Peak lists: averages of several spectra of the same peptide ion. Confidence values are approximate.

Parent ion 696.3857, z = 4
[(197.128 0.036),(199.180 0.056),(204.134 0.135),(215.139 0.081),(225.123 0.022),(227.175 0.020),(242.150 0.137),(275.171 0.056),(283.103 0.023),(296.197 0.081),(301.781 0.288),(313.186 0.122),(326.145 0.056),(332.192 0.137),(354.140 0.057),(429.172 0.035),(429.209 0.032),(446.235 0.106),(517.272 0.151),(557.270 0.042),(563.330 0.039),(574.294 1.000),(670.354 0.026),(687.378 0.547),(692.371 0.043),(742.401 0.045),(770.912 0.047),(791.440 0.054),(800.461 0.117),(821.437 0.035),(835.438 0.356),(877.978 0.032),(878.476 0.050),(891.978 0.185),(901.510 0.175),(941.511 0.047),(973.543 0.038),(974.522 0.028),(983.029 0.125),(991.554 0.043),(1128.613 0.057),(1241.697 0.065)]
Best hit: IQALHEVSLHINQGEIVTLIGANGAGK
Probability correct: 99%
Close rivals: none close
Theoretical neutral mass: 2781.5137 Da
Explained intensity: 88%
Cleavages seen: 22 of 26
Residues whose order the peaks leave open: I1-Q2, L4-H5, N12-Q13, G26-K27
Fragment assignments:
| m/z | ion |
|---|---|
| 197.128 | internal TL-H2O |
| 199.180 | internal LI-CO |
| 204.134 | y2 |
| 215.139 | internal TL |
| 225.123 | b2-NH3 |
| 227.175 | internal LI |
| 242.150 | b2 |
| 275.171 | y3 |
| 313.186 | b3 |
| 332.192 | y4 |
| 429.172 | internal NQGE |
| 429.209 | y5-NH3 |
| 446.235 | y5 |
| 517.272 | y6 |
| 557.270 | y7-NH3 |
| 563.330 | b5 |
| 574.294 | y7 |
| 670.354 | y8-NH3 |
| 687.378 | y8 |
| 692.371 | b6 |
| 742.401 | b13 2+ |
| 770.912 | b14 2+ |
| 791.440 | b7 |
| 800.461 | y9 |
| 835.438 | b15 2+ |
| 878.476 | b8 |
| 891.978 | b16 2+ |
| 901.510 | y10 |
| 941.511 | b17 2+ |
| 973.543 | b9-H2O |
| 974.522 | b9-NH3 |
| 983.029 | b18-H2O 2+ |
| 991.554 | b9 |
| 1128.613 | b10 |
| 1241.697 | b11 |

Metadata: The sample material stems from Escherichia coli. The fragmentation method was HCD.